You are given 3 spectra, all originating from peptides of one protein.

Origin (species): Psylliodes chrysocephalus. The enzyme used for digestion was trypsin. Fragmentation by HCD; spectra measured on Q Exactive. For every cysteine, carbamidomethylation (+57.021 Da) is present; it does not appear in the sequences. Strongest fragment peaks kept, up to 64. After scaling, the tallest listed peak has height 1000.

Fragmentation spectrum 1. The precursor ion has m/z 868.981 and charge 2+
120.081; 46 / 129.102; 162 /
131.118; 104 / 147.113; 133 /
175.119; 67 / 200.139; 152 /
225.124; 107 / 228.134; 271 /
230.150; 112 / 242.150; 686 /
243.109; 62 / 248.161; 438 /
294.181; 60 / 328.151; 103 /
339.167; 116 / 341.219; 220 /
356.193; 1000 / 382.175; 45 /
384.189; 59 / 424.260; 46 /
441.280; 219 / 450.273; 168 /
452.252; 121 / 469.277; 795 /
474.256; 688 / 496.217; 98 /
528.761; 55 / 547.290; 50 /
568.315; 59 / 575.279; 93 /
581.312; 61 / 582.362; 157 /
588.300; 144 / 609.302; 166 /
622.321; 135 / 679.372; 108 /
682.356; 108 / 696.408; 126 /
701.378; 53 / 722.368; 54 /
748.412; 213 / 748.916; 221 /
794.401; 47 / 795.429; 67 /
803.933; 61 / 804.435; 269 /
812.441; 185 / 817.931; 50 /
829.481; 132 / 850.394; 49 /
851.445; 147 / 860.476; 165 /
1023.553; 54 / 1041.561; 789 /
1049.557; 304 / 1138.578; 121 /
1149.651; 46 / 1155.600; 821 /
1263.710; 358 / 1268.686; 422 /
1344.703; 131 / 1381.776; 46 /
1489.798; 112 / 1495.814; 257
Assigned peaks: 147.113 is y1 +K | 248.161 is y2 +T | 474.256 is y4 +PE | 588.300 is y5 +N | 701.378 is y6 +L | 829.481 is y7 +K | 1041.561 is y9 +PD | 1155.600 is y10 +N | 1268.686 is y11 +I | 1381.776 is y12 +L | 1495.814 is y13 +N | 748.412 is y13(2+) | 812.441 is y14(2+) +Q | 242.150 is b2 +IQ | 356.193 is b3 +N | 469.277 is b4 +L | 582.362 is b5 +I | 696.408 is b6 +N | 1149.651 is b10 | 1263.710 is b11 +N | 1489.798 is b13 +PE | 129.102 is y1-H2O | 230.150 is y2-H2O | 1023.553 is y9-H2O | 1138.578 is y10-NH3 | 803.933 is y14-NH3(2+) | 225.124 is b2-NH3 | 339.167 is b3-NH3 | 452.252 is b4-NH3 | 679.372 is b6-NH3 | 441.280 is a4 | 860.476 is prec-NH3(2+) | 200.139 is int NL-CO | 228.134 is int NL | 243.109 is int QN | 328.151 is int PET | 341.219 is int NLI | 748.916 is y13(2+)+i
Possible sequences:
1) IQNLINPDKLNPETK (99%)

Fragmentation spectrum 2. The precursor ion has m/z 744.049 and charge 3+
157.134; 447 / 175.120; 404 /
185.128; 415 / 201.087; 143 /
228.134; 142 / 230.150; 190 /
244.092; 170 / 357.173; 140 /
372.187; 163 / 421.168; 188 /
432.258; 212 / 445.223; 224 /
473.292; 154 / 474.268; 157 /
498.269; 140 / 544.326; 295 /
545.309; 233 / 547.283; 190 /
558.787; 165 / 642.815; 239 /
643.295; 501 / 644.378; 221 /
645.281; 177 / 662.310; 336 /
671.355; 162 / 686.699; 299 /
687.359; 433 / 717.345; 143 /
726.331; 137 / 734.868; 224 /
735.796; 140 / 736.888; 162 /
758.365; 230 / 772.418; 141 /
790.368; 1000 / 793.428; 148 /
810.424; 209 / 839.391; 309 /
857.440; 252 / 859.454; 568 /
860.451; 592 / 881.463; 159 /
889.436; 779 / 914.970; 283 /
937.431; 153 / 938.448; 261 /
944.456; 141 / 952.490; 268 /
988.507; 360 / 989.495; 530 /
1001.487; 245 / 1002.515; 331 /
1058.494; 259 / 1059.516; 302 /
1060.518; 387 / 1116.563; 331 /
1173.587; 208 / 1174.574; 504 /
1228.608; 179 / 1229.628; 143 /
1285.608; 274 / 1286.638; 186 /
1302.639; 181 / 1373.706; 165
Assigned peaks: 175.120 is y1 +R | 432.258 is y3 +KE | 547.283 is y4 +D | 662.310 is y5 +D | 790.368 is y6 +Q | 889.436 is y7 +V | 445.223 is y7(2+) | 1002.515 is y8 +L | 1116.563 is y9 +N | 558.787 is y9(2+) | 1229.628 is y10 +L | 1373.706 is y12 +SG | 687.359 is y12(2+) | 736.888 is y13(2+) +V | 793.428 is y14(2+) +L | 914.970 is y16(2+) +NE | 686.699 is y18(3+) +TK | 645.281 is b6 | 758.365 is b7 +L | 857.440 is b8 +V | 944.456 is b9 +S | 1001.487 is b10 +G | 1228.608 is b12 +LN | 671.355 is b13(2+) +L | 357.173 is int NEL | 372.187 is int KNE
Possible sequences:
1) GDTKNELVSGLNLVQDDKER (99%)
Likely also present: ASFDIAAHLAQGER, 2+, precursor 743.38. Ions: 421.168 is b4 | 810.424 is y7 | 881.463 is y8 | 952.490 is y9

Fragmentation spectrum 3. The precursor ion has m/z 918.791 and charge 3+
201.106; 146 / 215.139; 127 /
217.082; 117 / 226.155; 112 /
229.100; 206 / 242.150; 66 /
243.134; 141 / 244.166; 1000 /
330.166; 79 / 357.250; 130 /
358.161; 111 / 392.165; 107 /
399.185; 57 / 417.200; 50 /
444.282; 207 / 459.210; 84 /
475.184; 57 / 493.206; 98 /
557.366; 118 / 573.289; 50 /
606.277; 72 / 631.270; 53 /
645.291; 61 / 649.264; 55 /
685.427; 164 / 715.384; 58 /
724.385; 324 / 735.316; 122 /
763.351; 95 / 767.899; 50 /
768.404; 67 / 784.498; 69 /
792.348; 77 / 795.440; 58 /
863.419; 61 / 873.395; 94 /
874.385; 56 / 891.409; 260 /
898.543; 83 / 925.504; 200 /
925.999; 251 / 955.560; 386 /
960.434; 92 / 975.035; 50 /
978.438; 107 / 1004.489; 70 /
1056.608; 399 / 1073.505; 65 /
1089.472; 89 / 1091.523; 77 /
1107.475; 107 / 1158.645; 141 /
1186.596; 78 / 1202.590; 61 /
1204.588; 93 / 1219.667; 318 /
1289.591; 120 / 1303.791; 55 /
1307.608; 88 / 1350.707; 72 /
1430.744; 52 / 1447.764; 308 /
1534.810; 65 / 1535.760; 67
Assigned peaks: 244.166 is y2 +PK | 357.250 is y3 +I | 444.282 is y4 +S | 557.366 is y5 +I | 685.427 is y6 +Q | 784.498 is y7 +V | 898.543 is y8 +N | 955.560 is y9 +G | 1056.608 is y10 +T | 1219.667 is y11 +Y | 1350.707 is y12 +M | 1447.764 is y13 +P | 724.385 is y13(2+) | 1534.810 is y14 +S | 767.899 is y14(2+) | 243.134 is b2 +LE | 358.161 is b3 +D | 459.210 is b4 +T | 606.277 is b5 +F | 735.316 is b6 +E | 792.348 is b7 +G | 891.409 is b8 +V | 978.438 is b9 +S | 1107.475 is b10 +E | 1307.608 is b12 +LS | 226.155 is y2-H2O | 1430.744 is y13-NH3 | 715.384 is y13-H2O(2+) | 873.395 is b8-H2O | 960.434 is b9-H2O | 1089.472 is b10-H2O | 1289.591 is b12-H2O | 215.139 is a2 | 330.166 is a3 | 863.419 is a8 | 201.106 is int PM-CO | 217.082 is int DT | 229.100 is int PM | 242.150 is int QI | 392.165 is int PMY | 417.200 is int SELS | 768.404 is y14(2+)+i
Possible sequences:
1) LEDTFEGVSELSPMYTGNVQISIPK (99%)

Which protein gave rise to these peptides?
Serpin domain-containing protein (PSYICH_LOCUS5974, A0A9P0CSX8).

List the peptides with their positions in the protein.
GDTKNELVSGLNLVQDDKER (70-89), IQNLINPDKLNPETK (166-180), LEDTFEGVSELSPMYTGNVQISIPK (262-286).

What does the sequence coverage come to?
60 of its 389 residues (15%).